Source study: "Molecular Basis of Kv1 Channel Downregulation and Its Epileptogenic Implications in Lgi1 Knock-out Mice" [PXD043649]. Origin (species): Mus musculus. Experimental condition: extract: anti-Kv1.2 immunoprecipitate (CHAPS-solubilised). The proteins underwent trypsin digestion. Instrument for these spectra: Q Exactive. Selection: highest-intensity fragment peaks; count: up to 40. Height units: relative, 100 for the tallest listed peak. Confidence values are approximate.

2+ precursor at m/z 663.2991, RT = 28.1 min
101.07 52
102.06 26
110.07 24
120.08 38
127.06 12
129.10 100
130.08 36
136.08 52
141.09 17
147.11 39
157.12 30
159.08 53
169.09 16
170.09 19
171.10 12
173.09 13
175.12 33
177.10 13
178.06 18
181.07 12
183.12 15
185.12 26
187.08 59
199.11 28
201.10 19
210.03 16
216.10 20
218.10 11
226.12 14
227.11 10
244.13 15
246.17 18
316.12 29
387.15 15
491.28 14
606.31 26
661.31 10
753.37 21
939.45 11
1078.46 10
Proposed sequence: DAEAWFN[Deamidated]EKSK
Confidence: confident, 98%
Modified residues: deamidation on N7
Formula: C59H84N14O21
Precursor mass error: -7.5 ppm
Intensity explained: 19%
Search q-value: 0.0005
Protein: Keratin, type I cytoskeletal 10 (KRT10, P13645)
Position in protein: 335-345
Species: Homo sapiens
Neutral mass: 1324.584 Da
Order not shown by the fragments: D1-E3, E8-K11
What each peak is: 491.28: y(4) | 606.31: y(5) +N[Deamidated] | 753.37: y(6) +F | 939.45: y(7) +W | 316.12: b(3) +DAE | 387.15: b(4) +A | 130.08: y(1)-NH3 | 120.08: immonium F